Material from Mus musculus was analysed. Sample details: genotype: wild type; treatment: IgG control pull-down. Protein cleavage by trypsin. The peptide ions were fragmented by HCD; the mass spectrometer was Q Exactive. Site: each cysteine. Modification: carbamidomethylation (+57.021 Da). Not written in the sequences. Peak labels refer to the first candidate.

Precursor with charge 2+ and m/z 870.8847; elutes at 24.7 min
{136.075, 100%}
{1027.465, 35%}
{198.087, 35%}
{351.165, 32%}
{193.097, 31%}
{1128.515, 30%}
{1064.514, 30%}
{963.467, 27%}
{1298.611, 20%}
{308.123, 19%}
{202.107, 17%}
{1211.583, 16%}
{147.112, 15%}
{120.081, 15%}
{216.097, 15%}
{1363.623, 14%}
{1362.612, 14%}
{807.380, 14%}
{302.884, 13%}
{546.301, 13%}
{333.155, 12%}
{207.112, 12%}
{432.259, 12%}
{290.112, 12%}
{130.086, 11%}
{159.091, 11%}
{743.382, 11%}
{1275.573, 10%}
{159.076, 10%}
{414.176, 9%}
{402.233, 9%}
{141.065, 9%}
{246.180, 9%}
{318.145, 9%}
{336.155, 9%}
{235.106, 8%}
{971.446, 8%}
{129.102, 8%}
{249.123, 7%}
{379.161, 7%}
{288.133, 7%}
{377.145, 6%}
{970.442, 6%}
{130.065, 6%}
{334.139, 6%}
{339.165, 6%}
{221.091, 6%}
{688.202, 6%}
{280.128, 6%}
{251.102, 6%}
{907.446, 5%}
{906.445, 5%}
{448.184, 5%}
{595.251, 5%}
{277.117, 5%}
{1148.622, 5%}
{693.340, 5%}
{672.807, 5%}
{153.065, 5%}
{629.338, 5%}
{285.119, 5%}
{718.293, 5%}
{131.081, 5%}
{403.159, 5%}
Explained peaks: 147.112 (y1 +K) | 246.180 (y2 +V) | 432.259 (y3 +W) | 546.301 (y4 +N) | 693.340 (y5 +M[+15.9949]) | 807.380 (y6 +N) | 970.442 (y7 +Y) | 1027.465 (y8 +G) | 1128.515 (y9 +T) | 1275.573 (y10 +F) | 1362.612 (y11 +S) | 159.076 (b2 +AS) | 216.097 (b3 +G) | 379.161 (b4 +Y) | 129.102 (y1-H2O) | 130.086 (y1-NH3) | 629.338 (y5-CH4SO) | 743.382 (y6-CH4SO) | 906.445 (y7-CH4SO) | 963.467 (y8-CH4SO) | 1064.514 (y9-CH4SO) | 1211.583 (y10-CH4SO) | 1298.611 (y11-CH4SO) | 672.807 (y11-H2O++) | 141.065 (b2-H2O) | 198.087 (b3-H2O) | 448.184 (b5-H2O) | 595.251 (b6-H2O) | 131.081 (a2) | 351.165 (a4) | 193.097 (int. GY-CO) | 207.112 (int. SF-CO) | 221.091 (int. GY) | 235.106 (int. SF) | 249.123 (int. FT) | 251.102 (int. YS) | 290.112 (int. SGY-H2O) | 308.123 (int. SGY) | 318.145 (int. SFT-H2O) | 336.155 (int. SFT) | 120.081 (Imm-F) | 136.075 (Imm-Y) | 159.091 (Imm-W) | 907.446 (y7-CH4SO 13C) | 1363.623 (y11 13C)
Interpretation: ASGYSFTGYNM[+15.9949]NWVK, 0.99
Molecular formula: C79H109N19O24S
Theoretical neutral mass: 1739.7614 Da
Matched intensity: 83%
Bond coverage: 13 of 14
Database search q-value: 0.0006
Precursor neutral mass: 1739.755 Da
Order taken from the database: A1-S2